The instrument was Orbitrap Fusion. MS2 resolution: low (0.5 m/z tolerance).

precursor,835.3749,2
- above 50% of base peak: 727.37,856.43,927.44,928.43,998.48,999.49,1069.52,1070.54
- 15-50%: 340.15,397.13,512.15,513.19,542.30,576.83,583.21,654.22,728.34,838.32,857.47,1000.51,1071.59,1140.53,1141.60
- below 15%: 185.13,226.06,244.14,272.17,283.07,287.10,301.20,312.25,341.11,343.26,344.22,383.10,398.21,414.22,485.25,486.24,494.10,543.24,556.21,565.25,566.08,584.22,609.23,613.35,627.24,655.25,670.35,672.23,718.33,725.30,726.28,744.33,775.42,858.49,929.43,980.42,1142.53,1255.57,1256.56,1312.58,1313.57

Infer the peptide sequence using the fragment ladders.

The precursor m/z of 835.3749 at charge 2+ translates to a neutral mass of 1668.735 Da.

y ladder, read from the C-terminal end, beginning with water plus a proton (19.018):
y(n) 185.13: +166.11 = an unassigned stretch
y(n) 272.17: +87.04 = S
y(n) 343.26: +71.09 = A
y(n) 414.22: +70.96 = A
y(n) 485.25: +71.03 = A
y(n) 542.30: +57.05 = G
y(n) 613.35: +71.05 = A
y(n) 670.35: +57.00 = G
y(n) 727.37: +57.02 = G
y(n) 856.43: +129.06 = E
y(n) 927.44: +71.01 = A
y(n) 998.48: +71.04 = A
y(n) 1069.52: +71.04 = A
y(n) 1140.53: +71.01 = A
y(n) 1255.57: +115.04 = D
y(n) 1312.58: +57.01 = G
Taking the last y ion from MH+ leaves 357.16 = an unassigned stretch

b ladder (N-terminus first), start = proton (1.007):
b(n) 244.14: +243.13 = a gap that may be D + K/Q, or E + N, or G + W, or R + S (this step gives no order)
b(n) 301.20: +57.06 = G
b(n) 672.23: +371.03 = an unassigned stretch
b(n) 1256.56: +584.33 = an unassigned stretch

From b 301.20, y 1312.58 and the neutral mass: 56.97 = G

Sequence with mass gaps: [243.13 Da]GGGDAAAAEGGAGAAAS[166.11 Da].

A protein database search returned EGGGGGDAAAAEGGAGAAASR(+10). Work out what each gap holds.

EGG accounts for the 243.13 gap (calc. 243.086).
R(+10) accounts for the 166.11 gap (calc. 166.109).
Its calculated mass is 1668.733 Da, and the precursor gives 1668.735.

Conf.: secure, 99%
Marked peaks: 185.13 is y1, 226.06 is b3-H2O, 244.14 is b3, 272.17 is y2, 283.07 is b4-H2O, 301.20 is b4, 340.15 is b5-H2O, 343.26 is y3, 397.13 is b6-H2O, 398.21 is b6-H2O isotope, 414.22 is y4, 485.25 is y5, 512.15 is b7-H2O, 513.19 is b7-H2O isotope, 542.30 is y6, 543.24 is y6 isotope, 583.21 is b8-H2O, 584.22 is b8-H2O isotope, 613.35 is y7, 654.22 is b9-H2O, 670.35 is y8, 672.23 is b9, 725.30 is b10-H2O, 727.37 is y9, 728.34 is y9 isotope, 856.43 is y10, 857.47 is y10 isotope, 927.44 is y11, 928.43 is y11 isotope, 980.42 is y12-H2O, 998.48 is y12, 999.49 is y12 isotope, 1069.52 is y13, 1070.54 is y13 isotope, 1140.53 is y14, 1141.60 is y14 isotope, 1255.57 is y15, 1256.56 is b17, 1312.58 is y16, 1313.57 is y16 isotope